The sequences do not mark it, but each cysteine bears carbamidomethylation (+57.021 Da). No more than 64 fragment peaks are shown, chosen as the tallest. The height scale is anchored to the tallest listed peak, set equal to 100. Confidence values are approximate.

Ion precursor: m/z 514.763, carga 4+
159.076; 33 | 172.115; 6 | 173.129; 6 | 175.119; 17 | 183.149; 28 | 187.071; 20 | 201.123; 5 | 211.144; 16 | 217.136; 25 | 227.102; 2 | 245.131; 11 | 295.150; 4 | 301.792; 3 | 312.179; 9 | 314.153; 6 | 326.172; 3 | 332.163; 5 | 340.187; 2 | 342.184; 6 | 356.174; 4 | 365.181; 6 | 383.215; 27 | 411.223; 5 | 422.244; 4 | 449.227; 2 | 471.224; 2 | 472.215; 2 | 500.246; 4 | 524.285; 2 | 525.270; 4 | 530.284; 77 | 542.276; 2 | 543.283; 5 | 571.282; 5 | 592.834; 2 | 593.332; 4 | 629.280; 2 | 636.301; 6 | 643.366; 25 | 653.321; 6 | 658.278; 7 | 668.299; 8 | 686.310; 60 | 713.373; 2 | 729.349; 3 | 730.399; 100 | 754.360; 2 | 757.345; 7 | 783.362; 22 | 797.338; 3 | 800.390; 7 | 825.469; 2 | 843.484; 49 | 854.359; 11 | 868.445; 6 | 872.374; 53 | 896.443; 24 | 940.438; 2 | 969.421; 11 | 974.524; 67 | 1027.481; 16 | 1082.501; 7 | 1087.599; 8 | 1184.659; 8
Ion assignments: y1 +R 175.119, y2 +H 312.179, y3 +A 383.215, y4 +F 530.284, y5 +I 643.366, y6 +S 730.399, y7 +L 843.484, y7++ 422.244, y8 +M 974.524, y9 +I 1087.599, y10 +P 1184.659, y10++ 592.834, b2 +GE 187.071, b6 658.278, b7 +V 757.345, b8 +D 872.374, b9 +P 969.421, b10 +I 1082.501, y2-NH3 295.150, y6-NH3 713.373, y7-H2O 825.469, b8-H2O 854.359, a2 159.076, a7 729.349, internal-LS-CO 173.129, internal-PI-CO 183.149, internal-LS 201.123, internal-PI 211.144, internal-IM-CO 217.136, internal-IM 245.131, internal-MLS-H2O 314.153, internal-DPI 326.172, internal-MLS 332.163, internal-PIM 342.184, internal-FAH 356.174, internal-EGER 472.215, internal-REVD 500.246
Proposed peptide: GEGEREVDPIMLSIFAHR
ID confidence: 0.99
Mods: none; Chemical formula: C89H142N26O28S; Intensity explained: 76%; Backbone bonds with an ion: 13 of 17; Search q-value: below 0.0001; Protein's organism: Sordaria macrospora; Neutral mass: 2055.023 Da; Residues the ladder does not order: G1-E2, G3-E6

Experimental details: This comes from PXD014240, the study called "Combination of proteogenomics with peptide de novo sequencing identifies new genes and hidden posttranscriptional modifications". This one is from Sordaria macrospora. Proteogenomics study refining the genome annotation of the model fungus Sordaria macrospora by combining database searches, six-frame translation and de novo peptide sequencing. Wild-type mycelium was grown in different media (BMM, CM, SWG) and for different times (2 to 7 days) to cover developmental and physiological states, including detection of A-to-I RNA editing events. Sample conditions: strain: R19027 (wild type); genotype: wild type; genome: PRJNA391581; material: mycelium; time: 7 days; medium: BMM liquid medium; method: trypsin digestion, pH 8. Digestion enzyme: trypsin.